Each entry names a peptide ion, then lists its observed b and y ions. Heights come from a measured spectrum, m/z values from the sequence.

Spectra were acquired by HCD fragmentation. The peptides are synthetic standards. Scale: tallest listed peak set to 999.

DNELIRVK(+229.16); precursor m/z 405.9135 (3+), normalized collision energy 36
230.077 [100] = b2
316.226 [330] = y3++
359.120 [20] = b3
372.768 [999] = y4++
376.276 [360] = y1
429.310 [370] = y5++
475.344 [200] = y2
493.832 [350] = y6++
550.853 [50] = y7++

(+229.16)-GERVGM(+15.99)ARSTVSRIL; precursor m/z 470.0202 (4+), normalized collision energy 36
132.102 [270] = y1
245.186 [104] = y2
286.671 [520] = b3++
287.192 [83] = b1
294.197 [42] = y5++
336.206 [21] = b4++
364.716 [125] = b5++
368.204 [146] = b8+++
388.237 [166] = y7++
397.215 [62] = b9+++
401.287 [62] = y3
416.234 [500] = b2
430.898 [83] = b10+++
438.234 [229] = b6++
463.921 [125] = b11+++
473.753 [83] = b7++
487.949 [62] = y13+++
488.319 [999] = y4
492.931 [146] = b12+++
501.806 [978] = y9++
530.963 [104] = y14+++
544.965 [42] = b13+++
572.335 [666] = b3
575.324 [208] = y10++
587.388 [500] = y5
603.835 [333] = y11++
653.369 [104] = y12++
688.435 [229] = y6
775.467 [250] = y7

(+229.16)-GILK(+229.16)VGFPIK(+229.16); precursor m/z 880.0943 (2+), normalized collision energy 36
287.192 [130] = b1
376.276 [709] = y1
400.276 [240] = b2
489.360 [40] = y2
513.360 [240] = b3
513.857 [60] = b6++
586.413 [999] = y3
587.392 [340] = b7++
623.918 [130] = y7++
635.918 [40] = b8++
680.460 [160] = y8++
692.460 [100] = b9++
733.481 [170] = y4
737.002 [80] = y9++
790.502 [609] = y5
870.618 [739] = b4
889.571 [360] = y6
969.686 [460] = b5
1026.708 [300] = b6
1173.776 [609] = b7
1246.829 [160] = y7
1270.829 [30] = b8
1359.913 [120] = y8
1383.913 [200] = b9

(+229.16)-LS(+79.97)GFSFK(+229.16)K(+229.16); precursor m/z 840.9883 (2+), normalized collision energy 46
343.254 [799] = b1
376.276 [999] = y1
484.321 [50] = y4++
586.366 [50] = y6++
733.534 [300] = y2
880.602 [120] = y3
967.634 [190] = y4
1114.703 [40] = y5
1171.724 [70] = y6

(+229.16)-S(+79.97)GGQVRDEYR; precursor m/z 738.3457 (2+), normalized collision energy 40
175.119 [509] = y1
338.182 [999] = y2
397.169 [40] = b1
467.225 [579] = y3
505.237 [20] = b7++
540.265 [90] = y9++
582.252 [190] = y4
738.339 [120] = b5

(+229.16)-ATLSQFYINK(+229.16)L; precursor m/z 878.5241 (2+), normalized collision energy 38
301.207 [869] = b1
402.255 [999] = b2
489.360 [470] = y2
515.339 [659] = b3
602.371 [519] = b4
603.403 [929] = y3
716.487 [420] = y4
730.430 [619] = b5
812.977 [240] = b10++
877.498 [599] = b6
879.550 [430] = y5
1026.619 [270] = y6
1040.561 [460] = b7
1153.646 [230] = b8
1154.677 [180] = y7
1241.709 [260] = y8
1267.688 [130] = b9
1354.793 [100] = y9
1455.841 [110] = y10

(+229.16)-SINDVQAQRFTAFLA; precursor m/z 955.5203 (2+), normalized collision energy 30
203.139 [30] = y2
317.202 [280] = b1
430.286 [170] = b2
544.329 [70] = b3
621.344 [150] = b9++
659.356 [909] = b4
694.878 [70] = b10++
745.402 [190] = b11++
758.425 [220] = b5
780.920 [410] = b12++
825.462 [70] = y7
854.454 [969] = b13++
886.483 [270] = b6
910.996 [999] = b14++
953.520 [90] = y8
957.520 [150] = b7
1024.557 [160] = y9
1085.579 [100] = b8
1152.616 [170] = y10
1251.684 [559] = y11
1366.711 [60] = y12
1480.754 [160] = y13
1489.796 [40] = b11
1593.838 [70] = y14

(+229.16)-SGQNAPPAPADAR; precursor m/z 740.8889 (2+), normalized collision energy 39
175.119 [150] = y1
246.156 [999] = y2
317.202 [80] = b1
361.183 [20] = y3
374.224 [40] = b2
502.282 [90] = b3
529.273 [90] = y5
600.310 [20] = y6
616.325 [300] = b4
687.362 [450] = b5
697.363 [70] = y7
784.415 [50] = b6
794.416 [280] = y8
865.453 [50] = y9
952.505 [100] = b8
979.496 [30] = y10
1164.576 [30] = y12
1235.622 [70] = b11
1306.659 [20] = b12

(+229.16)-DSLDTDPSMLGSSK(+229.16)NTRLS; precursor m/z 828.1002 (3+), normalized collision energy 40
345.197 [539] = b1
375.235 [50] = y3
432.229 [260] = b2
476.283 [40] = y4
545.313 [200] = b3
589.838 [70] = y9++
590.326 [60] = y5
646.380 [100] = y10++
660.340 [589] = b4
755.416 [120] = y12++
761.388 [110] = b5
803.943 [839] = y13++
876.415 [999] = b6
1034.616 [30] = y7
1060.500 [100] = b8
1121.648 [40] = y8
1178.669 [200] = y9
1191.540 [40] = b9
1291.753 [90] = y10
1422.794 [40] = y11
1606.878 [70] = y13

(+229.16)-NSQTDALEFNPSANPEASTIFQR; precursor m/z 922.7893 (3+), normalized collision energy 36
175.119 [120] = y1
303.178 [40] = y2
431.245 [40] = b2
450.246 [110] = y3
559.304 [150] = b3
660.351 [170] = b4
664.378 [120] = y5
751.410 [170] = y6
775.378 [709] = b5
822.447 [300] = y7
846.415 [909] = b6
951.489 [150] = y8
959.500 [470] = b7
1048.542 [999] = y9
1088.542 [729] = b8
1162.585 [310] = y10
1233.622 [240] = y11
1235.611 [170] = b9
1320.654 [120] = y12
1349.653 [300] = b10
1417.707 [519] = y13
1531.750 [60] = y14